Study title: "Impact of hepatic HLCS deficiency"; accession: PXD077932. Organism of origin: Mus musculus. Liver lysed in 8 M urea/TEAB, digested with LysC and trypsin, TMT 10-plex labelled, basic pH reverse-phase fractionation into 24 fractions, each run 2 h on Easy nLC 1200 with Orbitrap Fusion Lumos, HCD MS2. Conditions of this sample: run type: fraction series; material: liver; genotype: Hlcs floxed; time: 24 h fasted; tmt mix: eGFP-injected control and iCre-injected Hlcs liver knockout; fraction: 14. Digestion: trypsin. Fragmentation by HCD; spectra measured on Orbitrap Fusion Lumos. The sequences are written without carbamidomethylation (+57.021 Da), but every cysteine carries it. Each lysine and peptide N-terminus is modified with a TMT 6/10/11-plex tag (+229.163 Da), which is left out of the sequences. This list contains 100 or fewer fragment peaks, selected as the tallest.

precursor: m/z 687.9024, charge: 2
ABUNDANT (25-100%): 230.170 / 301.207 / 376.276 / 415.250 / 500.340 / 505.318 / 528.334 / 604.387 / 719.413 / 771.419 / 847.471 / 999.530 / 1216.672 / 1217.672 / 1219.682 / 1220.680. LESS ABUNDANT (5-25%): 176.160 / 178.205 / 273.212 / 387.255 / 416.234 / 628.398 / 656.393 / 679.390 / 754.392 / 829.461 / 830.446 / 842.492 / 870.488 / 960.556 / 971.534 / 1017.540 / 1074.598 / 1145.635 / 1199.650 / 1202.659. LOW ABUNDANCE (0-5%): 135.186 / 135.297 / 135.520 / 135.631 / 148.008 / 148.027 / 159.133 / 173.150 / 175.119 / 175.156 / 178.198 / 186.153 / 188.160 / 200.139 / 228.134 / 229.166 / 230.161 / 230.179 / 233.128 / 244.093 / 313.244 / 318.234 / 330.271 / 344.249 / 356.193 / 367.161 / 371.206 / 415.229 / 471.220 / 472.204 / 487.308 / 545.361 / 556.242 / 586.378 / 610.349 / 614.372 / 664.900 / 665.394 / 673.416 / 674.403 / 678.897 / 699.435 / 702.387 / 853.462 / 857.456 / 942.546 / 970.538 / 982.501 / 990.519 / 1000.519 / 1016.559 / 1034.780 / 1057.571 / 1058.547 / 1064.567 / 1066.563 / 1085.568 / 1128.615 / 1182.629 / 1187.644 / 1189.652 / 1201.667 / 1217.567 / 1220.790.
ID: ANIQDVEK
Match confidence: 0.99
PTMs: only the fixed ones; Error: -1.3 ppm; Species: Mus musculus; Order taken from the database: none
Identified fragments: 771.419 b5+, 230.170 whole tag, 604.387 y3+, 415.250 b2+, 376.276 y1+, 500.340 a3+, 301.207 b1+, 528.334 b3+, 505.318 y2+, 847.471 y5+, 719.413 y4+, 999.530 b7+, 870.488 b6+, 656.393 b4+, 1074.598 y7+, 679.390 prec-NH3++, 273.212 a1+, 960.556 y6+, 387.255 a2+, 830.446 y5-NH3+, 754.392 b5-NH3+, 628.398 a4+, 971.534 a7+, 842.492 a6+, 829.461 y5-H2O+, 678.897 prec-H2O++, 1057.571 y7-NH3+, 487.308 y2-H2O+, 200.139 internal NI-CO, 702.387 y4-NH3+, 228.134 internal NI, 244.093 internal QD, 853.462 b6-NH3+, 982.501 b7-NH3+, 471.220 internal NIQD, 586.378 y3-H2O+, 472.204 internal QDVE, 942.546 y6-H2O+, 356.193 internal NIQ